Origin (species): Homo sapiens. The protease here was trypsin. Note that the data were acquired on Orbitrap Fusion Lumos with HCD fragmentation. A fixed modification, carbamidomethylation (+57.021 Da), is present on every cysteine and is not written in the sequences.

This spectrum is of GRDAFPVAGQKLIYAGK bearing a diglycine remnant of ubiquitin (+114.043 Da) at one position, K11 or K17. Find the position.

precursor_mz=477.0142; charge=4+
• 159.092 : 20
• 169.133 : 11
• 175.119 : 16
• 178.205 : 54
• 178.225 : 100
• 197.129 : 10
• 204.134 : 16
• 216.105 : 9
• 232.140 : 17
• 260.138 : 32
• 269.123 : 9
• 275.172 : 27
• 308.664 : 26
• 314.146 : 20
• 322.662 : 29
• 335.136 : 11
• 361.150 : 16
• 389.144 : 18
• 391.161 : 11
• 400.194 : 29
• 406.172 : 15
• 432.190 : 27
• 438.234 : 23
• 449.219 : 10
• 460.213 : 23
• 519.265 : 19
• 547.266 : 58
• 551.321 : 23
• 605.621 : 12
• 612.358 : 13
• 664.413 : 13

The assignment to K11 agrees with y3 at 275.172, y4 at 438.234 and y5 at 551.321, while the assignment to K17 does not. The peptide is GRDAFPVAGQK[GG]LIYAGK; the site is K11.

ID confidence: high, 99%
Identified fragments: b5 (547.266) | b4 (400.194) | b6 2+ (322.662) | y3 (275.172) | y5 (551.321) | y4 (438.234) | b6-NH3 2+ (314.146) | a5 (519.265) | y2 (204.134) | y6 (664.413)